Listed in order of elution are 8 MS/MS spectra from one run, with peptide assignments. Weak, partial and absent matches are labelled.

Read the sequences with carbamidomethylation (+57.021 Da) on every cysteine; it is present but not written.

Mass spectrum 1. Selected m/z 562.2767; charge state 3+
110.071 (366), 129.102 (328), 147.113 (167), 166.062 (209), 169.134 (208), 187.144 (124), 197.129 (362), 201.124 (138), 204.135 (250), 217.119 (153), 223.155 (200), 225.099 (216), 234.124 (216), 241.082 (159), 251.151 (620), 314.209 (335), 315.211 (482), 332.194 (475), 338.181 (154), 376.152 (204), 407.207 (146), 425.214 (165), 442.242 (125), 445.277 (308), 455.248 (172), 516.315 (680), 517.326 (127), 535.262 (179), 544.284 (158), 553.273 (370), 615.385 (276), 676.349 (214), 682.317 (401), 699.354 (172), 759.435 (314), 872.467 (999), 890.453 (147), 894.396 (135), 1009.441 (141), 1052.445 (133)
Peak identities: y6 = 516.315; y4 = 332.194; b6 = 682.317; b5 = 553.273; H immonium = 110.071; y1-H2O = 129.102; y9 = 759.435; y5 = 445.277; y7 = 615.385; y2 = 204.135; b2 = 225.099; b5-H2O = 535.262; y1 = 147.113; b4 = 425.214; b3 = 338.181; b4-H2O = 407.207; int SL = 201.124
Best candidate: HSLSQEEN(deam)GSVAIGAGK
Posterior probability: 98%
Next best: n/a

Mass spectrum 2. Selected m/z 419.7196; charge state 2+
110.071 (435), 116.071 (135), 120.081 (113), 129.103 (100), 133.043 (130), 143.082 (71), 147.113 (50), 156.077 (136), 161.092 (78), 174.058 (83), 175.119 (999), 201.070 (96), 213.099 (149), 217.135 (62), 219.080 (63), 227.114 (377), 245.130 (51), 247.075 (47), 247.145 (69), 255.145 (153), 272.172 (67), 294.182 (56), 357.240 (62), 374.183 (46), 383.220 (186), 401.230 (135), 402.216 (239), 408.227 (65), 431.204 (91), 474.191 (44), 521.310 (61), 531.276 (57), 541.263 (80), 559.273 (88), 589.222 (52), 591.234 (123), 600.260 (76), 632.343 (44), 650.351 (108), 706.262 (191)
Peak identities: F immonium = 120.081; y5 = 650.351; y1-H2O = 129.103; a2 = 161.092; y3 = 408.227; y4 = 521.310; y2 = 294.182; y1 = 147.113; y5-H2O = 632.343
Best candidate: STEINFK
Posterior probability: 90%
Next best: n/a

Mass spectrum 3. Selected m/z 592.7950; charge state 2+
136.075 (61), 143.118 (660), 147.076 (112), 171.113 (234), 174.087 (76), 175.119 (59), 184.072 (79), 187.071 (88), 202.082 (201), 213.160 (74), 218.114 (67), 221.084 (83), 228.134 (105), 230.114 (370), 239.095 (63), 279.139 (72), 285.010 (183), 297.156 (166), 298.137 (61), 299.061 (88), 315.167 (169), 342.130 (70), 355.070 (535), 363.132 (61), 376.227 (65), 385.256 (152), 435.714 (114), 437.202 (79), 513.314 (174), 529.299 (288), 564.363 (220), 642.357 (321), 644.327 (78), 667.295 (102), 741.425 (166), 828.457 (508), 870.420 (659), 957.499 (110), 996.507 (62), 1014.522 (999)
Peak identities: y8 = 870.420; y5 = 529.299; b2 = 202.082; b3 = 315.167; b3-H2O = 297.156; y8++ = 435.714; int PEDPVE = 667.295; b2-H2O = 184.072; y6 = 644.327; a2 = 174.087; int PED = 342.130; b3-NH3 = 298.137
Best candidate: NSIPEDPVEGK
Posterior probability: 85%
Next best: n/a

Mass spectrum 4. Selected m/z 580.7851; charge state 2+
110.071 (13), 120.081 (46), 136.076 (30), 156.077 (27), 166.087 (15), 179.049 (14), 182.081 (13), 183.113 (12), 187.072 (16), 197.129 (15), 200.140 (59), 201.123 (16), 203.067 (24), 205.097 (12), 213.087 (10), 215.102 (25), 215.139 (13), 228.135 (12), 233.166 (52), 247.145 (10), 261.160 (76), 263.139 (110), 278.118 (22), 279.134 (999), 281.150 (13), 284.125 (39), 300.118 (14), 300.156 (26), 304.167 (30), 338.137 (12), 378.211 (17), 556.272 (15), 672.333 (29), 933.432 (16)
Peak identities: a2 = 200.140; Y immonium = 136.076; y1 = 156.077; y8 = 933.432; y5 = 556.272; H immonium = 110.071; b2 = 228.135
Best candidate: NIDYVAESIH
Posterior probability: 45%
Next best: n/a

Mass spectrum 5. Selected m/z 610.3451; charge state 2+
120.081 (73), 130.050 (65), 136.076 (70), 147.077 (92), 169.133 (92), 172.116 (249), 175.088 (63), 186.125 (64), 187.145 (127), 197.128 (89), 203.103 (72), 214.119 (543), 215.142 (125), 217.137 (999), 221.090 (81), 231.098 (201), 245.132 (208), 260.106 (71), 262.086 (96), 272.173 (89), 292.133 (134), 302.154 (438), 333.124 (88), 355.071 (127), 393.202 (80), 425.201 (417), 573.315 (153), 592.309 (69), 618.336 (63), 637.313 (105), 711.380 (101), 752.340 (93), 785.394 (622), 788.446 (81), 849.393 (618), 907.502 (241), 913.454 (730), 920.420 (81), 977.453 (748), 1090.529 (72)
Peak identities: b2 = 214.119; y10 = 907.502; y2-H2O = 215.142; y8 = 711.380; a2 = 186.125
Best candidate: VNVPVVGGHAGIT
Posterior probability: 60%
Next best: n/a

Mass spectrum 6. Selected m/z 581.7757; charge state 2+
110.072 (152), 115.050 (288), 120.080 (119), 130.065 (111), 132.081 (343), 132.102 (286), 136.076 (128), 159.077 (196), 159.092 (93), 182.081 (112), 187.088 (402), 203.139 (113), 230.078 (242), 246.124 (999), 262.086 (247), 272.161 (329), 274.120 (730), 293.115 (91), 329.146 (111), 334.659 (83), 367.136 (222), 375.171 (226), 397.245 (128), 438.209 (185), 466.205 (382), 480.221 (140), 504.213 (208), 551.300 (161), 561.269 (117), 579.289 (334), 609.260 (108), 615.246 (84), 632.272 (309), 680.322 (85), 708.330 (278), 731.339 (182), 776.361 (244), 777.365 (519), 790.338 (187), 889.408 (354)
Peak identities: b5 = 632.272; y1 = 132.102; b2 = 262.086; b3 = 375.171; b4 = 504.213; b6 = 731.339; y2 = 203.139; b5-NH3 = 615.246
Best candidate: M(ox)NLEQVNDAI
Posterior probability: 99%
Next best: n/a

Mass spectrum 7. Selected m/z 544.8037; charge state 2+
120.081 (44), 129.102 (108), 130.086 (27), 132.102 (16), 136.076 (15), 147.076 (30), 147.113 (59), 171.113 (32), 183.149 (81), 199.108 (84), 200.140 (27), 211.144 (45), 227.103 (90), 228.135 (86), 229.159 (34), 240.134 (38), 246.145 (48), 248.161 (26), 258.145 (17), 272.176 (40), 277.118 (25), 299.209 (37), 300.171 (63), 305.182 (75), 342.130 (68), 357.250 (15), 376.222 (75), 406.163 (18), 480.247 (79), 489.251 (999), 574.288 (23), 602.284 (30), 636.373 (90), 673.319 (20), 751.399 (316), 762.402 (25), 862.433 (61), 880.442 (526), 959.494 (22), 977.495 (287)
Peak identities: b3 = 228.135; y2-H2O = 211.144; F immonium = 120.081; b2 = 171.113; a3 = 200.140; y6 = 762.402; y1 = 132.102; y3 = 357.250
Best candidate: LGGVFEEKPL
Posterior probability: 85%
Next best: n/a

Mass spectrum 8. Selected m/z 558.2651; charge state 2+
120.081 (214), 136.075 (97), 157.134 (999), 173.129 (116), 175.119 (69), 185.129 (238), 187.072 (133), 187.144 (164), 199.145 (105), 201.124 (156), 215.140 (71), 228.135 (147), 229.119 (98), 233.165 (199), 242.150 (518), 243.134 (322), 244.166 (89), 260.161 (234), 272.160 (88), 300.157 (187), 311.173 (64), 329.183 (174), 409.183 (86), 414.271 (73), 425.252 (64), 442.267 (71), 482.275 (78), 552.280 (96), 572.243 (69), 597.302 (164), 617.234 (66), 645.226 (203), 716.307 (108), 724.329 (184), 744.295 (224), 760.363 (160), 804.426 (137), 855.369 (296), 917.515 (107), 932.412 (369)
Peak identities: y7 = 855.369; F immonium = 120.081; a2 = 233.165; y6 = 724.329; Y immonium = 136.075; y4 = 552.280; y1 = 175.119
Best candidate: LFMGDYVDR
Posterior probability: 80%
Next best: n/a

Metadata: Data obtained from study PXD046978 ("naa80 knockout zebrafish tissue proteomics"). Derived from Danio rerio. Sample conditions: material: gut; genotype: wild type. Protease: trypsin. The spectra come from Orbitrap Exploris 480, and fragmentation was by HCD.